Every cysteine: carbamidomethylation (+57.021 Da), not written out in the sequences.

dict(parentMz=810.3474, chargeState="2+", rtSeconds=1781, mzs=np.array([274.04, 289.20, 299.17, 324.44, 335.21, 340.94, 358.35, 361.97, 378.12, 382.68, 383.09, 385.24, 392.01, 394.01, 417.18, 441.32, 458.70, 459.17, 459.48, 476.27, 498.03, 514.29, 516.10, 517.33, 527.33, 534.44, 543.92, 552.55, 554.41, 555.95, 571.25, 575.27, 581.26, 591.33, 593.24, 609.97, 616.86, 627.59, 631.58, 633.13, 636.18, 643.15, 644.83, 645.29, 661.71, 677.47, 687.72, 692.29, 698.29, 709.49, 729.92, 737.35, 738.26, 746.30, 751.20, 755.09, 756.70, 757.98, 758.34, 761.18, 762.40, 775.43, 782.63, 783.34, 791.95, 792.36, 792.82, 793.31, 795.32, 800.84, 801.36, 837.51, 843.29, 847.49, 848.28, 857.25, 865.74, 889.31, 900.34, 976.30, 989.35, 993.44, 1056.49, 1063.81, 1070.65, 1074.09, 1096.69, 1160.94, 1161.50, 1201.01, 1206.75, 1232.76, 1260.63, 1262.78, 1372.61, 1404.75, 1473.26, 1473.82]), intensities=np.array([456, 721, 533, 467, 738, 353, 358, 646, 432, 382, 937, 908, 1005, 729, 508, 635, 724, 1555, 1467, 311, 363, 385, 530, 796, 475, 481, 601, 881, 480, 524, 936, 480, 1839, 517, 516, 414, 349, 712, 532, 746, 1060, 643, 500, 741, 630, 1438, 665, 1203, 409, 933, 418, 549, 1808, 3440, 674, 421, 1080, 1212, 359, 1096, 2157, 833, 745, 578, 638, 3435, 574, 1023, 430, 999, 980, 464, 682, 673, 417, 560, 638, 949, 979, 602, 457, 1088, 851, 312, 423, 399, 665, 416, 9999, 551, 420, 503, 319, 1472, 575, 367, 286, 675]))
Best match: TNDGAPAQQDSADAMK (near certain)
Molecular formula: C63H102N20O28S; Precursor mass error: -5.6 ppm; Matched intensity: 22%; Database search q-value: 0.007; Protein's organism: Prymnesium parvum; Measured neutral mass: 1618.680 Da; Order not fixed by the main ion series: T1-A5, P6-A7, Q8-K16
Fragment assignments: 459.17 (b5), 517.33 (y5-18), 581.26 (y11^2), 738.26 (b8-17), 801.36 (parent-18^2), 993.44 (y9), 1161.50 (y11)

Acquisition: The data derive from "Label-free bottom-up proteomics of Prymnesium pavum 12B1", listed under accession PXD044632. This one is from Prymnesium parvum. Conditions of this sample: strain: 12B1; material: lyophilized cell pellet; extract: tryptic peptides (urea/SDS lysate). Peptides were generated by digestion with trypsin. MS instrument: Orbitrap Fusion | fragmentation: CID. Fragment m/z values are accurate only to about 0.5.